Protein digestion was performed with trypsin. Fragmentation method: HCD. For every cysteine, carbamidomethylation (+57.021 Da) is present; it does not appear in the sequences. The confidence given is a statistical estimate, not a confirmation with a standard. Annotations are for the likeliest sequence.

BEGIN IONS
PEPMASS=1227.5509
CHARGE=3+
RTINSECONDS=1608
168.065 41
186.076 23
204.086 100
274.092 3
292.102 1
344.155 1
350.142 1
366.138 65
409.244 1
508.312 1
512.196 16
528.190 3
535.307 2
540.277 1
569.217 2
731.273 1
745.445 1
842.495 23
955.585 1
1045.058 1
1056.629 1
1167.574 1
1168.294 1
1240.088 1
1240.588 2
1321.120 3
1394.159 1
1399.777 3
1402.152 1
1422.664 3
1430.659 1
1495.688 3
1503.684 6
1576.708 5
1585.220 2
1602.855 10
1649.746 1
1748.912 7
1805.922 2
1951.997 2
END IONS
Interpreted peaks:
204.086: ox HexNAc
366.138: ox HexHexNAc
168.065: ox HexNAc-2H2O
842.495: y8
186.076: ox HexNAc-H2O
512.196: ox HexHexNAcFuc
1602.855: Y1
1748.912: Y1+Fuc
528.190: ox Hex2HexNAc
1399.777: Y0
1805.922: Y2
1951.997: Y2+Fuc
535.307: y5
955.585: y9
1056.629: y10
540.277: b6-H2O
508.312: internal PPITV
344.155: b4
409.244: internal TLPP
745.445: y7
Peptide call: ASNATLPPITVTSK carrying about 2280 Da of N-glycan of unsettled composition, taking the precursor as the M+1 isotope peak
Probability: 0.90
Precursor neutral mass: 3679.631 Da